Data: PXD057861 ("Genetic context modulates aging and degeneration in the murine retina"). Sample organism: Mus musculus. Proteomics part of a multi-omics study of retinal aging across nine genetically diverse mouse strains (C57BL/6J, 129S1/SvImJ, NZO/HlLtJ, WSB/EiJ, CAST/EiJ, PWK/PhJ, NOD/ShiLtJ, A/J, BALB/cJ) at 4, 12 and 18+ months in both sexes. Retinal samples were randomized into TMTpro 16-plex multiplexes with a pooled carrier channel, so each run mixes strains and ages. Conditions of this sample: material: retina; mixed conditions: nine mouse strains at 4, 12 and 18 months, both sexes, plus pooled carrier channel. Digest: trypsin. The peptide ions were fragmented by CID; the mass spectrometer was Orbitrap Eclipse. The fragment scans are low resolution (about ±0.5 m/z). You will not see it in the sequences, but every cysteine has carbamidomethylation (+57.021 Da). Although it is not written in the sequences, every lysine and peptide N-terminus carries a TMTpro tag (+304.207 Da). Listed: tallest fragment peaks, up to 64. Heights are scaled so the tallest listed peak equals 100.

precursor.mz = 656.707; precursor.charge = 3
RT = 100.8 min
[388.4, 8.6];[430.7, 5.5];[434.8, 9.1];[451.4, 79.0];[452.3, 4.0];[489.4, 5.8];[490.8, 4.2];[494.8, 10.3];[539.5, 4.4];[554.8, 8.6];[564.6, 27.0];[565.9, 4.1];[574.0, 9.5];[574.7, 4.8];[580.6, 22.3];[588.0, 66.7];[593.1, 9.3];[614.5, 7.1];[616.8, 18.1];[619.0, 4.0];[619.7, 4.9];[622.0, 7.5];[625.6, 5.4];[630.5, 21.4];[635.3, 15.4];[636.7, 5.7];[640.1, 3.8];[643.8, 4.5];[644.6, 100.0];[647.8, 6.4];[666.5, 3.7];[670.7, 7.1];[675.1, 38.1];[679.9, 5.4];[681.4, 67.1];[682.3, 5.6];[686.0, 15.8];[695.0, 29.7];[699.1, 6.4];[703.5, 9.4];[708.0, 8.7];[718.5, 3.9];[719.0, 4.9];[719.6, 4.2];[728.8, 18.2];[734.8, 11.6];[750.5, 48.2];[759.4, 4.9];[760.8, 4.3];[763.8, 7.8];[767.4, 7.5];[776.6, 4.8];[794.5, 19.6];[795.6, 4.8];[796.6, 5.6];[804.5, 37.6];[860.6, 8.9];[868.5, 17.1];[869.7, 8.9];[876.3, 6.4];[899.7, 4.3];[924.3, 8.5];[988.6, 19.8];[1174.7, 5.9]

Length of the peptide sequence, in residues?
Residues: 11.

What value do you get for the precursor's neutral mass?
M = (m/z − 1.00728) × 3 = 1967.099 Da.

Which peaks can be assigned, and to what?
| m/z | ion |
|---|---|
| 451.4 | y1 |
| 452.3 | y1 M+1 |
| 490.8 | y5^2 |
| 494.8 | b6^2 |
| 554.8 | y6^2 |
| 580.6 | y2 |
| 588.0 | b7^2 |
| 619.0 | y7^2 |
| 635.3 | b8-H2O^2 |
| 644.6 | b8^2 |
| 675.1 | y8^2 |
| 681.4 | y3 |
| 682.3 | y3 M+1 |
| 686.0 | b9-H2O^2 |
| 695.0 | b9^2 |
| 750.5 | b10-H2O^2 |
| 759.4 | b10^2 |
| 776.6 | y4-H2O |
| 794.5 | y4 |
| 795.6 | y4 M+1 |
| 860.6 | b5 |
| 988.6 | b6 |
| 1174.7 | b7 |

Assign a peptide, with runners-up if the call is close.
ANELQQWITEK [near certain, 99%]

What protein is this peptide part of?
Spectrin alpha chain, non-erythrocytic 1 (Sptan1, P16546), residues 1100 to 1110.

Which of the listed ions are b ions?
b5, b6, b7, b8, b9 and b10.